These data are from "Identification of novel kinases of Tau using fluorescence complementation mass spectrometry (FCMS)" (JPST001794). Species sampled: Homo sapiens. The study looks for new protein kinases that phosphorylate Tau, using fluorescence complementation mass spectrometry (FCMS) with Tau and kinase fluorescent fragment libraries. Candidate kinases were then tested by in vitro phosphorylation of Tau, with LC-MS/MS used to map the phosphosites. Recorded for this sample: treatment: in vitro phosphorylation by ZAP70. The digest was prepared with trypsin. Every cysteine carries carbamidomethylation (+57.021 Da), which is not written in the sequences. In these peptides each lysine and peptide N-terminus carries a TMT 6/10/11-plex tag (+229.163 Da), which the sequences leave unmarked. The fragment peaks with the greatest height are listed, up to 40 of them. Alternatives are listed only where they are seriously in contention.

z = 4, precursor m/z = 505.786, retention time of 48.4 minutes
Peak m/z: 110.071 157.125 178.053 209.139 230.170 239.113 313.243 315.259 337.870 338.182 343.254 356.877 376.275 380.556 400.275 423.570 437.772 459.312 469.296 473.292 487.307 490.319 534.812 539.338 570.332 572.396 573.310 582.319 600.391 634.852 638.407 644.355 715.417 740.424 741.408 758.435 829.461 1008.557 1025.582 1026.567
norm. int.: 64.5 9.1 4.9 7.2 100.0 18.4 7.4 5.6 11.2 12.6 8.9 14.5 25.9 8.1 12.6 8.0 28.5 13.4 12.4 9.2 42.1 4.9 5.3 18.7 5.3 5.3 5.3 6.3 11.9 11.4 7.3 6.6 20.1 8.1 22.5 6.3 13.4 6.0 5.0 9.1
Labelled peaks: nothing assigned
Best hit: unidentified
Neutral mass: 2019.115 Da